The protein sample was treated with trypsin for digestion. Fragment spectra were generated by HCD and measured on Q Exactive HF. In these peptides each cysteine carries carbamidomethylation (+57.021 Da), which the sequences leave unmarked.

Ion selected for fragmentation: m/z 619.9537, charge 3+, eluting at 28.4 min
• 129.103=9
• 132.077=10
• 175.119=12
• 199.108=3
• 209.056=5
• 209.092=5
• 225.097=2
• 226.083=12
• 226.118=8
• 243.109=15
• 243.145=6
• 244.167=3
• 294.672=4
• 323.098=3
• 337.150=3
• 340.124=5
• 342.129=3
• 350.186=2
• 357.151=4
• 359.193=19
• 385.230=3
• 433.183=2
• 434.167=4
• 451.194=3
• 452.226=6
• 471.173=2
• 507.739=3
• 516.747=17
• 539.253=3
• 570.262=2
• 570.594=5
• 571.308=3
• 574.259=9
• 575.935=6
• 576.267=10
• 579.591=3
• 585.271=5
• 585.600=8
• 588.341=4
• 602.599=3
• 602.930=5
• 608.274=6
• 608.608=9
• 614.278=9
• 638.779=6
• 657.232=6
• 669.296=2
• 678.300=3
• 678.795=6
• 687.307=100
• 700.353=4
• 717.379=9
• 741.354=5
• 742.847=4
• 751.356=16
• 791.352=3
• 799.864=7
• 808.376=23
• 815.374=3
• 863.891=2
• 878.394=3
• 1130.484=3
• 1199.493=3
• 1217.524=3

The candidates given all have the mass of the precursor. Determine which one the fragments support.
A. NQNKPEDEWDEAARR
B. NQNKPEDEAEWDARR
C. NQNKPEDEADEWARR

NQNKPEDEADEWARR, choice C. Count of matched b and y ions: 10 for A, 10 for B and 14 for C.

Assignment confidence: firm
Fragment ions:
  175.119 y1
  225.097 b2-H2O
  226.083 b2-NH3
  243.109 b2
  243.145 internal NK
  294.672 y4++
  340.124 b3-NH3
  342.129 internal PED
  350.186 y5-H2O++
  357.151 b3
  359.193 y5++
  385.230 y3-NH3
  452.226 y7++
  471.173 internal PEDE
  507.739 y8-H2O++
  516.747 y8++
  539.253 y13+++
  571.308 y4-NH3
  574.259 y9++
  588.341 y4
  614.278 prec-NH3+++
  638.779 y10++
  657.232 internal PEDEAD
  678.300 y11-H2O++
  678.795 y11-NH3++
  687.307 y11++
  700.353 y5-NH3
  717.379 y5
  742.847 y12-NH3++
  751.356 y12++
  799.864 y13-NH3++
  808.376 y13++
  815.374 y6-NH3
  863.891 y14-NH3++
  1130.484 y9-NH3